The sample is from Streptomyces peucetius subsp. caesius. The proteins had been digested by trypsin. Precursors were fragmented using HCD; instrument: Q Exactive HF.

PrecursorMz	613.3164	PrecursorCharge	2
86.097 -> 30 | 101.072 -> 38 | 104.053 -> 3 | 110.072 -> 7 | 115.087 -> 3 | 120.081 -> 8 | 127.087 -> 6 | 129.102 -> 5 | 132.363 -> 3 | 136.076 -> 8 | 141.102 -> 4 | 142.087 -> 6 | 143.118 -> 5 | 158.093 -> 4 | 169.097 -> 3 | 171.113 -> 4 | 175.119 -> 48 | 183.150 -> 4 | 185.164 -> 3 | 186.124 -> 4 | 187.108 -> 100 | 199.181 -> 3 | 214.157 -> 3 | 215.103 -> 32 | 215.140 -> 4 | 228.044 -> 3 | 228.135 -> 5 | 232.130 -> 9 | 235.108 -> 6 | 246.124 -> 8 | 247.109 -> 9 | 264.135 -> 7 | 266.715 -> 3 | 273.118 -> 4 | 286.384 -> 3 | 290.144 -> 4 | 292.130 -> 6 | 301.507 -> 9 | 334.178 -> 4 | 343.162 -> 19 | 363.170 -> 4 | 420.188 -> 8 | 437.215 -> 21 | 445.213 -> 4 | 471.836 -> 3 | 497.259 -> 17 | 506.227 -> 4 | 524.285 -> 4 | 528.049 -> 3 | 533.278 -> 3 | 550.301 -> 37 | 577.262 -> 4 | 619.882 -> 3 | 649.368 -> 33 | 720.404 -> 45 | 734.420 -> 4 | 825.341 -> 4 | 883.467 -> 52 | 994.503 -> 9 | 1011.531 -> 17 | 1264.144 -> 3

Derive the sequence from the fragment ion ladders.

Precursor m/z 613.3164, charge 2+, neutral mass 1224.618 Da.

With water plus a proton (19.018) as the starting point, the y ladder from the C-terminus reads:
y1 175.119: +156.101 = R
y2 290.144: +115.025 = D
y3 437.215: +147.071 = F
y4 550.301: +113.086 = L/I
y5 649.368: +99.067 = V
y6 720.404: +71.036 = A
y7 883.467: +163.063 = Y
y8 1011.531: +128.064 = Q
From the end of the y ladder to the whole peptide (MH+): 214.09 = a gap that could be D + V

b-ion series, N-terminus onward, starting at 1.007 (a proton):
b2 215.103: +214.096 = a gap that could be D + V
b3 343.162: +128.059 = Q
b4 506.227: +163.065 = Y
b5 577.262: +71.035 = A

These singly charged ions give only part of the sequence: [214.096 Da]QYAVLFDR. I and L are not distinguished.

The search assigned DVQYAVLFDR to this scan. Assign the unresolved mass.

214.096 Da is DV, whose residues add up to 214.095.
The whole peptide comes to 1224.614 Da, against 1224.618 measured.

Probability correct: 0.99
Peaks accounted for: 86.097 = imm L/I; 101.072 = imm Q; 120.081 = imm F; 136.076 = imm Y; 143.118 = int. AV-CO; 158.093 = y1-NH3; 171.113 = int. AV; 175.119 = y1; 187.108 = a2; 215.103 = b2; 228.135 = int. VQ; 235.108 = int. YA; 264.135 = int. QY-CO; 273.118 = y2-NH3; 290.144 = y2; 292.130 = int. QY; 334.178 = int. YAV; 343.162 = b3; 363.170 = int. QYA; 420.188 = y3-NH3; 437.215 = y3; 497.259 = y8-H2O 2+; 506.227 = b4; 533.278 = y4-NH3; 550.301 = y4; 577.262 = b5; 649.368 = y5; 720.404 = y6; 883.467 = y7; 994.503 = y8-NH3; 1011.531 = y8